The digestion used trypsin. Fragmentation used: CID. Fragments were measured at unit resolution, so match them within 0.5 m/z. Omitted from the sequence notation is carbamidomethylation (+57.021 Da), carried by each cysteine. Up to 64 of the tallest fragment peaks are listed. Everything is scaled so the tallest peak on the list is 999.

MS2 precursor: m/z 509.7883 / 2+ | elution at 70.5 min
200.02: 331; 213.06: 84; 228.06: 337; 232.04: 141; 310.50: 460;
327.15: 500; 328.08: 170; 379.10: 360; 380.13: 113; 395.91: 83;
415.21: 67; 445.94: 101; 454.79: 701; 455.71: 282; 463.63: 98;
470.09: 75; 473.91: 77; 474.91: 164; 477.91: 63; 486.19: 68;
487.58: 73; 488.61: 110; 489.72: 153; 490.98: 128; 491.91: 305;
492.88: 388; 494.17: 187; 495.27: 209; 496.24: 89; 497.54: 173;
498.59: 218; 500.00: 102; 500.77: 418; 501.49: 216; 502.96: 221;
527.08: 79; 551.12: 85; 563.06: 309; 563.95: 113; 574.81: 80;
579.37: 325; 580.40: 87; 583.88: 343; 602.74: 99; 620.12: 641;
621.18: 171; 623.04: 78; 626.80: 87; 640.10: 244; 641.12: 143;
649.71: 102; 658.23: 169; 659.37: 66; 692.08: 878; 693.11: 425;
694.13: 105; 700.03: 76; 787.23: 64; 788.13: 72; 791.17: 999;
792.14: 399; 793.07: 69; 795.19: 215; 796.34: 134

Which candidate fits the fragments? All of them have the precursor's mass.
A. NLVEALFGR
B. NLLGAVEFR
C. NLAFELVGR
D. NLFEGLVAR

Final answer: A, NLVEALFGR.

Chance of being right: 95%
Fragment assignments: 200.02 a2, 228.06 b2, 232.04 y2, 327.15 b3, 379.10 y3, 380.13 y3 13C, 491.91 y4, 500.77 parent-H2O++, 527.08 b5, 563.06 y5, 563.95 y5 13C, 623.04 b6-NH3, 640.10 b6, 692.08 y6, 693.11 y6 13C, 787.23 b7, 791.17 y7, 792.14 y7 13C